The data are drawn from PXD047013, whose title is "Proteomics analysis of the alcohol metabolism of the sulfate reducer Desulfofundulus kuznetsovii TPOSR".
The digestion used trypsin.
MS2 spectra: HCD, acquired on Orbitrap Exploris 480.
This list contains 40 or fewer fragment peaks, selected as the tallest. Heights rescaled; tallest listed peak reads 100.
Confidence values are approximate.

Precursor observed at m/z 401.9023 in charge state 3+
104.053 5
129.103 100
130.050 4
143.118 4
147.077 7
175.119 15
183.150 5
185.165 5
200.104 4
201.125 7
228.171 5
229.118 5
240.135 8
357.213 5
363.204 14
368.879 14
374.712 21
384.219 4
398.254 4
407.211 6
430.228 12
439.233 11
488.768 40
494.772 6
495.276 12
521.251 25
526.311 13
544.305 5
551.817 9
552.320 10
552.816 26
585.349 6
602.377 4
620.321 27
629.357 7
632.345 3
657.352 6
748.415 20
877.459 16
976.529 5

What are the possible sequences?
VKVEKVNTMR
Confidence in the match: 0.99

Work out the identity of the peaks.
y1 +R 175.119 | y3 +TM 407.211 | y4 +N 521.251 | y5 +V 620.321 | y6 +K 748.415 | y6++ 374.712 | y7 +E 877.459 | y7++ 439.233 | y8 +V 976.529 | y8++ 488.768 | y9++ +K 552.816 | y9+++ 368.879 | b2 +VK 228.171 | y7-H2O++ 430.228 | y9-NH3++ 544.305 | internal-VE-CO 201.125 | internal-VE 229.118 | internal-KVE 357.213 | immonium M 104.053